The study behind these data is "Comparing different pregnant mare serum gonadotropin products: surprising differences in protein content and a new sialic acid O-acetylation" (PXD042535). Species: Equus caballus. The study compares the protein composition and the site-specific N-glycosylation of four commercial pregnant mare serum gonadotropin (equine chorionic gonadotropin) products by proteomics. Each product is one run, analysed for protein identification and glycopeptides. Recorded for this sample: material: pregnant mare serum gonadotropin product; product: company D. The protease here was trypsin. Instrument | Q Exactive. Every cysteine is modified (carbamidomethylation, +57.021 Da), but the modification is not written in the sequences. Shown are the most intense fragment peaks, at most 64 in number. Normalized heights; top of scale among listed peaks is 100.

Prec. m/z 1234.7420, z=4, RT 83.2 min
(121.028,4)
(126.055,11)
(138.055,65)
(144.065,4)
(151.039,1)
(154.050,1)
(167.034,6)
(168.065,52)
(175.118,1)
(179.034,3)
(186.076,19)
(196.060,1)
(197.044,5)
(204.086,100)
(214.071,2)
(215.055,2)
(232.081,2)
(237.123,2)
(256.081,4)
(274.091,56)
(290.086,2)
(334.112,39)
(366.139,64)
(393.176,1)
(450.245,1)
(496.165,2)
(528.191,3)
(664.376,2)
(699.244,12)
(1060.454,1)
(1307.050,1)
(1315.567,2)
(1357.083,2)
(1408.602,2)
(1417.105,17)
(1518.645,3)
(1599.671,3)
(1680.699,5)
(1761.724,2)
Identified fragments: 175.118 is y1; 450.245 is y3; 664.376 is y5; 393.176 is b3; 237.123 is a2; 138.055 is oxonium HexNAc fragment; 144.065 is oxonium HexNAc fragment; 168.065 is oxonium HexNAc-2H2O; 186.076 is oxonium HexNAc-H2O; 204.086 is oxonium HexNAc; 366.139 is oxonium HexHexNAc; 528.191 is oxonium Hex2HexNAc; 1315.567 is Y0++; 1417.105 is Y1++; 1518.645 is Y2++; 1599.671 is Y3++; 1680.699 is Y4++; 1761.724 is Y5++
Candidate: TYQASYFYCDANHTEDTIQFR plus an N-glycan near 2305 Da; its composition is open, taking the precursor as the M+1 isotope peak
Chance of being right: 0.90